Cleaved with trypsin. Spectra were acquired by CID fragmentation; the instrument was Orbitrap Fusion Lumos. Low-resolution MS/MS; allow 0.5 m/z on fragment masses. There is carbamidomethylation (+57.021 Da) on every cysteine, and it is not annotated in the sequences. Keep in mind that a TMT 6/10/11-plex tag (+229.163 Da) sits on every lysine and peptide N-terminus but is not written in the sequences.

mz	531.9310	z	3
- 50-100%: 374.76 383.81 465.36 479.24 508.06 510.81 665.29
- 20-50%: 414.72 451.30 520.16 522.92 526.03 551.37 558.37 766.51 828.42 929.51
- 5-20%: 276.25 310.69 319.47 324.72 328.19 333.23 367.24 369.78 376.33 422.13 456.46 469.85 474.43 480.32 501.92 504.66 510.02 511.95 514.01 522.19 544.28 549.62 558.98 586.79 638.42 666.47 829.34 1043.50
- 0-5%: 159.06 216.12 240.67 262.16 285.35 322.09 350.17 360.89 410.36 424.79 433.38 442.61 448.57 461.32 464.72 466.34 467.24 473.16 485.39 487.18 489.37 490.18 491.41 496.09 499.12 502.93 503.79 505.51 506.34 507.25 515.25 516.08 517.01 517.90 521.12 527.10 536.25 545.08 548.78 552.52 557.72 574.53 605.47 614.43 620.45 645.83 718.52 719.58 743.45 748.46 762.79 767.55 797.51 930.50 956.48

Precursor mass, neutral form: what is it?
The calculation (m/z − 1.00728) × 3 returns 1592.771 Da.

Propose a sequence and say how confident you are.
{"HLASQYWGCSR": "almost certain, 99%"}

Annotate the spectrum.
y2 +SR (262.16), y3 +C (422.13), y4 +G (479.24), y5 +W (665.29), y5^2+ (333.23), y6 +Y (828.42), y6^2+ (414.72), y7 +Q (956.48), y8 +S (1043.50), y8^2+ (522.19), y9^2+ +A (557.72), y10^2+ +L (614.43), b1 +H (367.24), b3 +LA (551.37), b3^2+ (276.25), b4 +S (638.42), b5 +Q (766.51), b5^2+ (383.81), b6 +Y (929.51), b6^2+ (465.36), b7^2+ +W (558.37), b8^2+ +G (586.79), y7-18^2+ (469.85), b5-18 (748.46), b5-18^2+ (374.76), b6-18^2+ (456.46), precursor-18^3+ (526.03), W immonium (159.06), b3 iso1 (552.52), y5 iso1 (666.47), b5 iso1 (767.55), y6 iso1 (829.34), b6 iso1 (930.50)

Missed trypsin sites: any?
No, none.

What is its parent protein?
TBC1 domain family member 9B (TBC1D9B, Q66K14), residues 831 to 841.

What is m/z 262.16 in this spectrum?
What appears at m/z 262.16 is y2, namely the last 2 residues (SR), charge 1+.